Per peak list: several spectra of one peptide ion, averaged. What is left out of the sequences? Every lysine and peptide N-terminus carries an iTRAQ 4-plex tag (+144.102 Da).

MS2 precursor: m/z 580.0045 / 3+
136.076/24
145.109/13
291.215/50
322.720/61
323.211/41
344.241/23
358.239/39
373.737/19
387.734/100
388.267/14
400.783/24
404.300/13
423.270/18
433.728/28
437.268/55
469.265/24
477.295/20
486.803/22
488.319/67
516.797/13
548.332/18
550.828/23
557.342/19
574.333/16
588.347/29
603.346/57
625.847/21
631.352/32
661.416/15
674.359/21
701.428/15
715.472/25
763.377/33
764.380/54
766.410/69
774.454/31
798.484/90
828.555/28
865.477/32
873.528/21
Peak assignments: 136.076 -> imm Y, 145.109 -> whole tag, 323.211 -> b3 2+, 387.734 -> b4 2+, 437.268 -> b5 2+, 486.803 -> b6 2+, 488.319 -> y4, 574.333 -> precursor-NH3 3+, 603.346 -> y5, 625.847 -> b8 2+, 766.410 -> y6, 774.454 -> b4, 865.477 -> y7, 873.528 -> b5
Leading candidate: KVEEVVYDLSIR, probability 0.99
PTMs: only the fixed ones
Molecular formula: C73[13C]6H132N18[15N]2O23
Calculated monoisotopic mass: 1736.9916 Da
Matched intensity: 43%
Backbone bonds with an ion: 6 of 11
Order taken from the database: K1-E3, L9-R12

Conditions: Sample from Plasmodium falciparum. The fragmentation method was HCD.